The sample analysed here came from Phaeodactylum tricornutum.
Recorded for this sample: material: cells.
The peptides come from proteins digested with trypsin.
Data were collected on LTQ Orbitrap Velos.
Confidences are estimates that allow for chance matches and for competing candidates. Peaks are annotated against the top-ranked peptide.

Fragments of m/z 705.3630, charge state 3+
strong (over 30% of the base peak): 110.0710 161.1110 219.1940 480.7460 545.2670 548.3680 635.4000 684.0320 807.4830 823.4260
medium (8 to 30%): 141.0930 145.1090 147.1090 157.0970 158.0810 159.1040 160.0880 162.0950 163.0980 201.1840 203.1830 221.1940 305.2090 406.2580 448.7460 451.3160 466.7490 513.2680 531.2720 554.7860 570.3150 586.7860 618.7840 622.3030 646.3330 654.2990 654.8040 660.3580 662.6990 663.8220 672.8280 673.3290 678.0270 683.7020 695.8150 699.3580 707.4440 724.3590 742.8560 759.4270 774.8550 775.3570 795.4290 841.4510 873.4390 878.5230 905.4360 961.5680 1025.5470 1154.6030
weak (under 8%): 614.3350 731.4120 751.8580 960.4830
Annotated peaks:
* 451.32 = y1
* 548.37 = y2
* 635.40 = y3
* 807.48 = y5
* 878.52 = y6
* 1025.55 = y7
* 1154.60 = y8
* 646.33 = y9 2+
* 406.26 = b1
* 724.36 = b4
* 823.43 = b5
* 960.48 = b6
* 480.75 = b6 2+
* 545.27 = b7 2+
* 618.78 = b8 2+
* 654.30 = b9 2+
* 614.34 = y9-CH4SO 2+
* 660.36 = b4-CH4SO
* 759.43 = b5-CH4SO
* 695.82 = b10-H2O 2+
* 774.86 = b12-H2O 2+
* 795.43 = a5
* 684.03 = p-CH4SO 3+
* 699.36 = p-H2O 3+
* 110.07 = imm(H)
* 305.21 = tag ion
* 654.80 = b9 2+ isotope
* 775.36 = b12-H2O 2+ isotope
Assignment: [+304.2054]-TGM[+15.9949]NVHEM[+15.9949]ATASPK[+304.2054] (confidence 0.99)
Molecular formula: C74[13C]14H148N24[15N]2O29S2
Monoisotopic mass: 2113.0757 Da
Share of listed intensity explained: 52%
Bond coverage: 10 of 13
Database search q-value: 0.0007
Observed mass: 2113.067 Da
Order not fixed by the main ion series: G2-N4, T10-A11